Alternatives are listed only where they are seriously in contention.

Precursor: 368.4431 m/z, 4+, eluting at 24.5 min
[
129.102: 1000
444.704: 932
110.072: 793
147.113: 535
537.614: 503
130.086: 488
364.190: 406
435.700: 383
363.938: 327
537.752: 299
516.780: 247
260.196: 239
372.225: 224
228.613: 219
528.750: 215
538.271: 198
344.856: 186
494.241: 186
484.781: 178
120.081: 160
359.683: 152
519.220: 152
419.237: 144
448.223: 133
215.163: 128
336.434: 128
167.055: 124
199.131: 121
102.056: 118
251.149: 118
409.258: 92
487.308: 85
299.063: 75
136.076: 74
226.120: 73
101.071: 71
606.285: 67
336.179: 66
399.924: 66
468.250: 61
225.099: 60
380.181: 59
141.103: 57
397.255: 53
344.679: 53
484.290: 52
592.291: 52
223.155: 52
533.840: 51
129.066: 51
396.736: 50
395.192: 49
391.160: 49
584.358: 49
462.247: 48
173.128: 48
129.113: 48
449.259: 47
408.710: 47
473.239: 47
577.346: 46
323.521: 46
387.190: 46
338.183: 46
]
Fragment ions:
a1: 102.056
imm. H: 110.072
y1-H2O: 129.102
imm. R: 129.113
y1-NH3: 130.086
y1: 147.113
y3^2: 199.131
HL-CO internal: 223.155
SH internal: 225.099
HL internal: 251.149
y2: 260.196
y11^4: 336.179
SHL internal: 338.183
precursor-H2O^4: 363.938
precursor-NH3^4: 364.190
b6^2: 387.190
y3: 397.255
b7-H2O^2: 435.700
b7^2: 444.704
y4: 484.290
b8^2: 494.241
b9-H2O^2: 528.750
b9^2: 537.752
b10^2: 606.285
First choice: EERMRADVSHLK (confidence 0.99)
Elemental formula: C60H103N21O20S
Monoisotopic mass: 1469.7409 Da
Precursor mass error: +1.6 ppm
Share of listed intensity explained: 61%
Bond coverage: 7 of 11
Organism: Mus musculus
Precursor neutral mass: 1469.743 Da

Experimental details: The sample comes from Mus musculus. Sample details: strain: C57BL/10J; extract: SDS lysate, MED FASP LysC and trypsin digest. Protein cleavage by trypsin. Spectra from Q Exactive HF, fragmentation method HCD.